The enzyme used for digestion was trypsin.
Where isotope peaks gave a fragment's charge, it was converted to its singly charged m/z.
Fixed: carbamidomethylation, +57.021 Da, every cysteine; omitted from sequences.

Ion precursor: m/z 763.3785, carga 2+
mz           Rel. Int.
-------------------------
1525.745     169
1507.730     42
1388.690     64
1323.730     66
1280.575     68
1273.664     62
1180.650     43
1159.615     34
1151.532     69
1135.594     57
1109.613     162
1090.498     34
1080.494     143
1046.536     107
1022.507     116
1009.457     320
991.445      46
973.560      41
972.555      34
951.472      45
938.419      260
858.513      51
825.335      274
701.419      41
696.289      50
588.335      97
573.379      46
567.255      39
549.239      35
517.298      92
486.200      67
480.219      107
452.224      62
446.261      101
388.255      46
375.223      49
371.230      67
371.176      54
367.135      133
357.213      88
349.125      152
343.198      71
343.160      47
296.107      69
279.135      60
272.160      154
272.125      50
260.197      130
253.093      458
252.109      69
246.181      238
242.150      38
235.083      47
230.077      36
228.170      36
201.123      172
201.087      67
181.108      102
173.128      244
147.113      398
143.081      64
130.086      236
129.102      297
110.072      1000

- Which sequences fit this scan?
  HDNLSEEIAAAEVK (0.99)

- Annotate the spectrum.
  110.072 [immonium H] | 129.102 [y1-H2O+] | 130.086 [y1-NH3+] | 143.081 [int(AA)] | 147.113 [y1+] | 173.128 [int(LS-CO)] | 201.087 [int(AE)] | 201.123 [int(LS)] | 228.170 [y2-H2O+] | 230.077 [int(DN)] | 235.083 [b2-H2O+] | 246.181 [y2+] | 253.093 [b2+] | 272.125 [int(AAE)] | 343.160 [int(DNL)] | 349.125 [b3-H2O+] | 357.213 [y3-H2O+] | 367.135 [b3+] | 375.223 [y3+] | 446.261 [y4+] | 452.224 [a4+] | 480.219 [b4+] | 517.298 [y5+] | 549.239 [b5-H2O+] | 567.255 [b5+] | 588.335 [y6+] | 696.289 [b6+] | 701.419 [y7+] | 825.335 [b7+] | 938.419 [b8+] | 991.445 [b9-H2O+] | 1009.457 [b9+] | 1046.536 [y10+] | 1080.494 [b10+] | 1151.532 [b11+] | 1159.615 [y11+] | 1273.664 [y12+] | 1280.575 [b12+] | 1388.690 [y13+] | 1525.745 [parent+]

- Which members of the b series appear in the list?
  b2, b3, b4, b5, b6, b7, b8, b9, b10, b11 and b12.